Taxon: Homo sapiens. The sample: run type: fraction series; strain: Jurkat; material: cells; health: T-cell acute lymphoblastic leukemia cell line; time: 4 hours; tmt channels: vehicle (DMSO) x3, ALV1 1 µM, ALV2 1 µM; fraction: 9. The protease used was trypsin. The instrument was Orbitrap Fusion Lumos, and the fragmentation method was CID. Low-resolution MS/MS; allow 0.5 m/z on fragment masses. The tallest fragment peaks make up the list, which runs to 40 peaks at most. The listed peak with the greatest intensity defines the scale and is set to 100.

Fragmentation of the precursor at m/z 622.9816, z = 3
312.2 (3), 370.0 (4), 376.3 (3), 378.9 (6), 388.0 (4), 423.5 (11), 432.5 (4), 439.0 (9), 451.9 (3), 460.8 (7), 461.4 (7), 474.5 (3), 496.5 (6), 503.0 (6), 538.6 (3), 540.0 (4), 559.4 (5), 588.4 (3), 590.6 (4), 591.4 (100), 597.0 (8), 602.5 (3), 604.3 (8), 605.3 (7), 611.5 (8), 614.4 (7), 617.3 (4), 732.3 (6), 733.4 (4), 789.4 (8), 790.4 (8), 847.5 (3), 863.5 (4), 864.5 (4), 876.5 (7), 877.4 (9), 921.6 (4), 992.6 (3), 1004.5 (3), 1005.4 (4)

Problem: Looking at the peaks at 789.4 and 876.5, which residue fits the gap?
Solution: The spacing comes out at 87.1. That corresponds to serine (S), residue mass 87.0.

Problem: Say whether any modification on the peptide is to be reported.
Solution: Yes, the peptide has a TMT 6/10/11-plex tag on the N-terminus.

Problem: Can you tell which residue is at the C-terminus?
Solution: Arginine, symbol R.

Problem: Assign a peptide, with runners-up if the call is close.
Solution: (tmt)-FLNSTAGASGGAYEHR (prob. 99%)

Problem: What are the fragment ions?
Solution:
312.2  y2
732.3  y6
789.4  y7
876.5  y8
439.0  y8^2+
1004.5  y10
503.0  y10^2+
863.5  b6
540.0  b9^2+
597.0  b11^2+

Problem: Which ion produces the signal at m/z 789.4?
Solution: m/z 789.4 = y7; the last 7 residues (GGAYEHR), charge 1+.

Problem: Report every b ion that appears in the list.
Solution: b6, b9 and b11.

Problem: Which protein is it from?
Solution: Heterogeneous nuclear ribonucleoprotein H (HNRNPH1, P31943), residues 360 to 375.